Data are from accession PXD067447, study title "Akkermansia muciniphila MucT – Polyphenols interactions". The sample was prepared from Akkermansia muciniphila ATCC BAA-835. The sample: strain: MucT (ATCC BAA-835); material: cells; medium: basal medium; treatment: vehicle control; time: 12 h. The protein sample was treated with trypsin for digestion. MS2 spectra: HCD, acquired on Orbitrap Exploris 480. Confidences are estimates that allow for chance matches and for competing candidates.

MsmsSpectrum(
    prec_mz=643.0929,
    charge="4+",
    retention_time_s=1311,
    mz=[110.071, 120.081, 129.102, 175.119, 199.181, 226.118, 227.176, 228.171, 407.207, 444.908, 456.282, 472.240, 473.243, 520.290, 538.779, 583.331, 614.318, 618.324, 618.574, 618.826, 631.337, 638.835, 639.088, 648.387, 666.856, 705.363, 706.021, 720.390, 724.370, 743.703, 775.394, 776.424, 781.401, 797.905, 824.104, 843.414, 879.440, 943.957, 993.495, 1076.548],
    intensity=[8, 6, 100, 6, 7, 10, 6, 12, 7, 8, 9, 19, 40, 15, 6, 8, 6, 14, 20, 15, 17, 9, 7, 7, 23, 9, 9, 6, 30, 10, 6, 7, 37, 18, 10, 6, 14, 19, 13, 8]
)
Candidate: IIVKDCVLGASHDDAVNVHGTHLR
Est. probability: 0.60
Measured neutral mass: 2568.342 Da
Ions assigned:
ion	m/z
prec-NH3(4+)	638.835
y5	583.331
H immonium	110.071
a2	199.181
prec-NH3(4+) M+1	639.088
y6	720.390
y16(2+)	843.414
b2	227.176
y1	175.119